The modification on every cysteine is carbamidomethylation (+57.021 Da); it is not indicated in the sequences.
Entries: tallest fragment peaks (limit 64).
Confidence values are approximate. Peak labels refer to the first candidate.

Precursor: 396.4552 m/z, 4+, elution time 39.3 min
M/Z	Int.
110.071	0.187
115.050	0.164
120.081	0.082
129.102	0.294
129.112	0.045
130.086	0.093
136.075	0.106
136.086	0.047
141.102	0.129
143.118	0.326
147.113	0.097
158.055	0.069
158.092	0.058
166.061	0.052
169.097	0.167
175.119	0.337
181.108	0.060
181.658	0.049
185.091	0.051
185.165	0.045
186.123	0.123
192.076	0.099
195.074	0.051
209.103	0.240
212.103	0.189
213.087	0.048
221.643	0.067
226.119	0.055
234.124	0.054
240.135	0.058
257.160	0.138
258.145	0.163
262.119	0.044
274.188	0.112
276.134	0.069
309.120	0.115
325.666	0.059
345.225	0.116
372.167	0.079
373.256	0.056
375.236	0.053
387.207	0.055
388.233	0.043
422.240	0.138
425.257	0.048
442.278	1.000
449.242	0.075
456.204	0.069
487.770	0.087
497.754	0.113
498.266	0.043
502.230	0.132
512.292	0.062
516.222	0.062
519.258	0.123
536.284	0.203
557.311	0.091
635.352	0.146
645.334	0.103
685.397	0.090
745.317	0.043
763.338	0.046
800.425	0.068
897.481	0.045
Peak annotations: 175.119 = y_1 | 274.188 = y_2 | 345.225 = y_3 | 442.278 = y_4 | 221.643 = y_4^2+ | 557.311 = y_5 | 685.397 = y_6 | 800.425 = y_7 | 897.481 = y_8 | 449.242 = y_8^2+ | 158.092 = y_1-NH3 | 257.160 = y_2-NH3 | 425.257 = y_4-NH3 | 143.118 = a_2 | 372.167 = AHY internal | 110.071 = immonium H | 129.112 = immonium R | 136.075 = immonium Y
Candidate: GLAHYGSPDKDPAVR
ID confidence: confident
Mods: none; Share of listed intensity explained: 41%; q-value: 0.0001; Source protein: FO synthase (fbiC, P9WP77); Protein positions: 227-241; Species: Mycobacterium tuberculosis; Precursor neutral mass: 1581.792 Da; Stretches of unproven order: G1-S7

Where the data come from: Sample organism: Mycobacterium tuberculosis H37Rv. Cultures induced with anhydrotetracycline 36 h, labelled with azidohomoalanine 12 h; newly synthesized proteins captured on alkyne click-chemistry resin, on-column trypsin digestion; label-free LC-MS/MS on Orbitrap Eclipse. Digestion: trypsin. Analysis was carried out on Orbitrap Eclipse.